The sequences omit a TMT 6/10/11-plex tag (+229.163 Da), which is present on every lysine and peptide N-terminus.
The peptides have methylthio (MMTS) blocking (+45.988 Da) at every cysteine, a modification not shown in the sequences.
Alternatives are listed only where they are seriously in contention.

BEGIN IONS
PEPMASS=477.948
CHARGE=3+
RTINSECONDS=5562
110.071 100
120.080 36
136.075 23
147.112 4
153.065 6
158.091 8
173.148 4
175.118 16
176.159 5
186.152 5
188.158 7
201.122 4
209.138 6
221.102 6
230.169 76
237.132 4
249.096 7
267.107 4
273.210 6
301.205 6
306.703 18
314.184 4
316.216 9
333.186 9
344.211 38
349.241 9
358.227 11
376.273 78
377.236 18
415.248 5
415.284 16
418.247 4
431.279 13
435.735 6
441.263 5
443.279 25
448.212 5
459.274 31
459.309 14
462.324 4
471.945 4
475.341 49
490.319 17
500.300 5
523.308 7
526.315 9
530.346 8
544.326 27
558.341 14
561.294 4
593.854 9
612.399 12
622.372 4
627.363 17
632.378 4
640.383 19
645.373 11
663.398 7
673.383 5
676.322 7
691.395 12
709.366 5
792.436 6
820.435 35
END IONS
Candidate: NVTFEHVK (99%)
Theoretical neutral mass: 1430.8287 Da; Stretches of unproven order: none
Fragment matches: 110.071 is imm(H), 120.080 is imm(F), 201.122 is internal VT, 209.138 is internal HV-CO, 230.169 is cleaved tag, 237.132 is internal HV, 249.096 is internal EH-H2O, 267.107 is internal EH, 306.703 is y(3)(2+), 316.216 is a(1), 344.211 is b(1), 376.273 is y(1), 415.284 is a(2), 443.279 is b(2), 471.945 is precursor-H2O(3+), 475.341 is y(2), 526.315 is b(3)-H2O, 544.326 is b(3), 612.399 is y(3), 663.398 is a(4), 673.383 is b(4)-H2O, 691.395 is b(4), 792.436 is a(5), 820.435 is b(5)

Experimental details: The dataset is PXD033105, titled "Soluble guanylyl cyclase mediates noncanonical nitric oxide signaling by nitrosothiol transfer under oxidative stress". Species listed for the study: Mus musculus and Rattus norvegicus. The digesting enzyme was trypsin. Instrument used: Q Exactive HF.